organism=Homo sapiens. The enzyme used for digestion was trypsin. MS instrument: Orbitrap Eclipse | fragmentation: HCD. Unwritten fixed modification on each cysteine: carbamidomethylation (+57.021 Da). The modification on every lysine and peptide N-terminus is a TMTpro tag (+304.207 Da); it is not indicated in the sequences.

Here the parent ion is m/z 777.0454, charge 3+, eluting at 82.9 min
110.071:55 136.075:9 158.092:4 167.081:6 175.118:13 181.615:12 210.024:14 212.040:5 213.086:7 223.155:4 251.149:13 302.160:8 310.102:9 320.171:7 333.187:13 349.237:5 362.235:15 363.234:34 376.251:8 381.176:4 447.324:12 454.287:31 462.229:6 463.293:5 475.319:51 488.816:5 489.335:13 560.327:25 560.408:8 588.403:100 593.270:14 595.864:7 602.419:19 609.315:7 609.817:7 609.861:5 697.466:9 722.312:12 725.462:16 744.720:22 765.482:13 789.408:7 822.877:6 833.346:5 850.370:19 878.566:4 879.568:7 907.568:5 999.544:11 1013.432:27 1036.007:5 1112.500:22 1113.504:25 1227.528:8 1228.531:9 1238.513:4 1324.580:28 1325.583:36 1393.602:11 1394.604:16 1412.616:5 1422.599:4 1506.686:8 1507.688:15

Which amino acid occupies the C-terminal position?
R (arginine).

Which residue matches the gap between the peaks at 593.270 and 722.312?
Between the peaks lies a gap of 129.042, matching glutamate (E), for which the residue mass is 129.043.

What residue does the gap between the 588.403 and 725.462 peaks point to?
The spacing of 137.059 matches histidine (H), whose residue mass is 137.059.

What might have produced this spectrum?
GILHLS[+79.9663]PDVYQEMEASR - high

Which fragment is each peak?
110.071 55 Imm-H
136.075 9 Imm-Y
158.092 4 y1-NH3
167.081 6 ?
175.118 13 y1
181.615 12 ?
210.024 14 ?
212.040 5 ?
213.086 7 int PD
223.155 4 int LH-CO
251.149 13 int LH
302.160 8 ?
310.102 9 ?
320.171 7 ?
333.187 13 y3
349.237 5 ?
362.235 15 b1
363.234 34 b4²⁺
376.251 8 ?
381.176 4 ?
447.324 12 a2
454.287 31 b6-H3PO4²⁺
462.229 6 y4
463.293 5 ?
475.319 51 b2
488.816 5 ?
489.335 13 ?
560.327 25 b8-H3PO4²⁺
560.408 8 a3
588.403 100 b3
593.270 14 y5
595.864 7 ?
602.419 19 ?
609.315 7 b8²⁺
609.817 7 b8²⁺+i
609.861 5 b9-H3PO4²⁺
697.466 9 a4
722.312 12 y6
725.462 16 b4
744.720 22 ?
765.482 13 ?
789.408 7 ?
822.877 6 ?
833.346 5 y7-NH3
850.370 19 y7
878.566 4 ?
879.568 7 ?
907.568 5 b6-H3PO4
999.544 11 ?
1013.432 27 y8
1036.007 5 ?
1112.500 22 y9
1113.504 25 y9+i
1227.528 8 y10
1228.531 9 y10+i
1238.513 4 ?
1324.580 28 y11
1325.583 36 y11+i
1393.602 11 y12-H3PO4
1394.604 16 y12-H3PO4+i
1412.616 5 ?
1422.599 4 ?
1506.686 8 y13-H3PO4
1507.688 15 y13-H3PO4+i

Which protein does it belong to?
Double-stranded RNA-binding protein Staufen homolog 2 (STAU2, Q9NUL3), residues 411 to 427.

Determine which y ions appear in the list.
y1, y3, y4, y5, y6, y7, y8, y9, y10 and y11.

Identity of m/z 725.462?
The m/z 725.462 peak is b4, meaning the first 4 residues (GILH), charge 1+.

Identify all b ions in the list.
b1, b2, b3, b4 and b8.